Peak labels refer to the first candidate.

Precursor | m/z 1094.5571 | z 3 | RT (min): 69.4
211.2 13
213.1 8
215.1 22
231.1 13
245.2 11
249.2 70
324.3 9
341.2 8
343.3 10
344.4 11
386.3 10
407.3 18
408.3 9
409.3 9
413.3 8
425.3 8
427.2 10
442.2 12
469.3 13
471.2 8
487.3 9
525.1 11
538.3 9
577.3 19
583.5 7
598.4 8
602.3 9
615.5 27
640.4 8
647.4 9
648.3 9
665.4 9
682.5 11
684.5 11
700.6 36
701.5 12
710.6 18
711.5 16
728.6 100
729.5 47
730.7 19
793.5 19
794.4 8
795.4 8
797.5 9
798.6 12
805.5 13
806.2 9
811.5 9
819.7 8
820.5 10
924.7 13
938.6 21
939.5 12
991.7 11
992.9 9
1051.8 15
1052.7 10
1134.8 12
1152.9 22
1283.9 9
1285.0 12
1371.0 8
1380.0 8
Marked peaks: 245.2 = a3+, 249.2 = y2+, 386.3 = b4+, 413.3 = b8++, 469.3 = b5-H2O+, 487.3 = b5+, 615.5 = b6+, 665.4 = y6-H2O+, 700.6 = a7+, 710.6 = b7-H2O+, 728.6 = b7+, 729.5 = b7+ iso1, 805.5 = b15++, 938.6 = b9+, 939.5 = b9+ iso1, 1051.8 = b10+, 1052.7 = b10+ iso1, 1134.8 = b11-H2O+, 1152.9 = b11+, 1283.9 = b12+
Shortlist:
1) KGSITQIPILTMPNDDITHPTPDLTGYITE (90%)
Formula: C145H233N35O49S
Theoretical neutral mass: 3280.6537 Da
Error: -1.3 ppm
Cleavages seen: 11 of 29
Precursor neutral mass: 3280.649 Da
Peptide ends: one end was not made by the enzyme
Order not fixed by the main ion series: K1-I4, P13-D15, D16-I28, T29-E30

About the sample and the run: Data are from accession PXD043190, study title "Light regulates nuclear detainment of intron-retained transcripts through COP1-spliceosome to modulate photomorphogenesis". Organism: Arabidopsis thaliana. Sample details: genotype: DCS4 overexpression (Flag tag); treatment: immunoprecipitation bait DCS4 (Flag tag). Peptides were generated by digestion with trypsin. Mass spectrometer Orbitrap Fusion, fragmentation HCD. Fragments were measured at unit resolution, so match them within 0.5 m/z.